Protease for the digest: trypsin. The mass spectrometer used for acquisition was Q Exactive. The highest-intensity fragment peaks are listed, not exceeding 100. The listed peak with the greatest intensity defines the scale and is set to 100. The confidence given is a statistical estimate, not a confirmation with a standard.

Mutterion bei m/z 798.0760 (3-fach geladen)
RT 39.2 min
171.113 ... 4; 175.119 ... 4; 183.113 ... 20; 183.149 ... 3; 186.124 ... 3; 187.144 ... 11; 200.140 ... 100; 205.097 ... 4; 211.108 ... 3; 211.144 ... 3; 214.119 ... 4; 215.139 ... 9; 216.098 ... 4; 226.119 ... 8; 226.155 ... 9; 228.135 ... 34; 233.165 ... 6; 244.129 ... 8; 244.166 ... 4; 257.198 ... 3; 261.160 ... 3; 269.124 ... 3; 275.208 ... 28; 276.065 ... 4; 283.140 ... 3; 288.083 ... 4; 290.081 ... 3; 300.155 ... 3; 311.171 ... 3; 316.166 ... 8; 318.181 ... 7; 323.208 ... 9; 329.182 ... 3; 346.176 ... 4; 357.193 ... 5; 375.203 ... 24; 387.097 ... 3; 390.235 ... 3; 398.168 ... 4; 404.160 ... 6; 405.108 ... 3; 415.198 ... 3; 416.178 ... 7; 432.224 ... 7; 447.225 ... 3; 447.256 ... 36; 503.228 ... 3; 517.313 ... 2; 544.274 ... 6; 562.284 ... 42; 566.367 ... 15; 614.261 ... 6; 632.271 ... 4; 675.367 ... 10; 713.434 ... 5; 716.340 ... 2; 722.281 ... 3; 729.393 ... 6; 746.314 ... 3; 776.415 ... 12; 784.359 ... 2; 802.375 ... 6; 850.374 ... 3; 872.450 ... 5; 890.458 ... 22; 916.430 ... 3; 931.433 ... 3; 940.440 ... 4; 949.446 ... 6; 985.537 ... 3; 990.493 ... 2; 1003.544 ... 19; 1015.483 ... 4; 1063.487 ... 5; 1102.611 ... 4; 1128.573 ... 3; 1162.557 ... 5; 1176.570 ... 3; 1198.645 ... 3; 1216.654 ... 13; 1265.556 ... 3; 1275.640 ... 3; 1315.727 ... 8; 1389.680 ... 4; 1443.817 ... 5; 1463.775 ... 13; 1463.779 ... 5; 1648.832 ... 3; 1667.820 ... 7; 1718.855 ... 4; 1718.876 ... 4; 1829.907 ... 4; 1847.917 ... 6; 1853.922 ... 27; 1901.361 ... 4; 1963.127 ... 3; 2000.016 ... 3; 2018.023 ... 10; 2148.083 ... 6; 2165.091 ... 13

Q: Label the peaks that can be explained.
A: internal GI (171.113), internal VN-CO (186.124), internal TL-CO (187.144), a2 (200.140), internal FG (205.097), b2-NH3 (211.108), internal VN (214.119), internal TL (215.139), internal NT (216.098), b2 (228.135), internal LF-CO (233.165), internal DK (244.129), y2-H2O (257.198), internal LF (261.160), y2 (275.208), internal C[Carbamidomethyl]D (276.065), internal N[Deamidated]GD (288.083), internal EC[Carbamidomethyl] (290.081), internal GIE (300.155), internal LFG (318.181), y6-H2O++ (329.182), b3-H2O (357.193), b3 (375.203), internal EC[Carbamidomethyl]D-H2O (387.097), y3 (390.235), internal C[Carbamidomethyl]DK (404.160), internal EC[Carbamidomethyl]D (405.108), b4-NH3 (415.198), internal N[Deamidated]GDK (416.178), b4 (432.224), internal FGIE (447.225), y4 (447.256), internal C[Carbamidomethyl]DKV (503.228), y5-H2O (544.274), y5 (562.284), y6 (675.367), y7 (776.415), y8-H2O (872.450), y8 (890.458), y9-H2O (985.537), y9 (1003.544), y10 (1102.611), b10 (1176.570), y11-H2O (1198.645), y11 (1216.654), y12 (1315.727), b12 (1389.680), y13 (1443.817), y15 (1718.876), y16-H2O (1829.907), y16 (1847.917), y18-H2O (2000.016), y18 (2018.023), y19-NH3 (2148.083), y19 (2165.091)

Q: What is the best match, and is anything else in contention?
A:
  NLFGIEC[Carbamidomethyl]DKVNVLNTLN[Deamidated]GDKK | 99%

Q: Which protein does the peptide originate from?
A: 60S ribosomal protein L23 (PF3D7_1323400, Q8IE82), residues 149 to 169.

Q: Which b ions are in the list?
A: b2, b3, b4, b10 and b12.

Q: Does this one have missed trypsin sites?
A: The missed-cleavage count is 2, with no cut after K9 and K20.